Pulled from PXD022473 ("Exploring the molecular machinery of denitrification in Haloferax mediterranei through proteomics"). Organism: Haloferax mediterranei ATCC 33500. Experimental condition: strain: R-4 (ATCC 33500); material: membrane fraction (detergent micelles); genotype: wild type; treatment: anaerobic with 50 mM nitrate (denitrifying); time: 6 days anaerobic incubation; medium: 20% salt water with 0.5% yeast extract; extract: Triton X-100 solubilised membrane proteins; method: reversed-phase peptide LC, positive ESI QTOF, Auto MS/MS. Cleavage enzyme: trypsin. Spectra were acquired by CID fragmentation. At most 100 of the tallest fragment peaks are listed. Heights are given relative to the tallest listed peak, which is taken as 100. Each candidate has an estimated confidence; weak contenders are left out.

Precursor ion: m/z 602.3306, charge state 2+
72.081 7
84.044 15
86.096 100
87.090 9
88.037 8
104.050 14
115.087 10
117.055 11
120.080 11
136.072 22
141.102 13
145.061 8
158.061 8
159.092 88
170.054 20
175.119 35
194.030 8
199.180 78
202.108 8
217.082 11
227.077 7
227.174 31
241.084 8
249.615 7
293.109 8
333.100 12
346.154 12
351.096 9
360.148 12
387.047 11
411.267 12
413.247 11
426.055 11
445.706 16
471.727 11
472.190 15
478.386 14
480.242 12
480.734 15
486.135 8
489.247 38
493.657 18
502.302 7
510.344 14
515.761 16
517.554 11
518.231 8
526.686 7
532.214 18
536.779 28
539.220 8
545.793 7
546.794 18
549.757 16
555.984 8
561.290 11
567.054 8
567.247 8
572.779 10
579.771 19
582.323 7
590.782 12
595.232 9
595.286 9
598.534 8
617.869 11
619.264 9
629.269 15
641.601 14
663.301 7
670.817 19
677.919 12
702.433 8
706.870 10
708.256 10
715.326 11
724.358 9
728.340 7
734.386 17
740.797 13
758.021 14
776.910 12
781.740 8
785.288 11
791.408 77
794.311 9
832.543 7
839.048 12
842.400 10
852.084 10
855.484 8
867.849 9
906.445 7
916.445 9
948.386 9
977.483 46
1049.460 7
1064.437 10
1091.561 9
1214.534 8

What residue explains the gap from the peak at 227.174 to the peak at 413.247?
A residue mass of 186.079, that of tryptophan (W), matches the observed gap of 186.073.

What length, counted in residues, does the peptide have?
It has 10 residues.

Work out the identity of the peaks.
mz,ion
72.08,imm(V)
86.10,imm(L/I)
104.05,imm(M)
159.09,imm(W)
175.12,y(1)
199.18,a(2)
227.17,b(2)
413.25,b(3)
480.24,y(8)-H2O++
480.73,y(8)-NH3++
489.25,y(8)++
502.30,y(4)
536.78,y(9)-H2O++
545.79,y(9)++
734.39,y(6)
791.41,y(7)
916.45,b(8)
977.48,y(8)

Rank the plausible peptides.
ILWGTMDVLR (firm)

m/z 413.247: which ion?
The peak at m/z 413.247 comes from b(3), that is, the first 3 residues (ILW), charge 1+.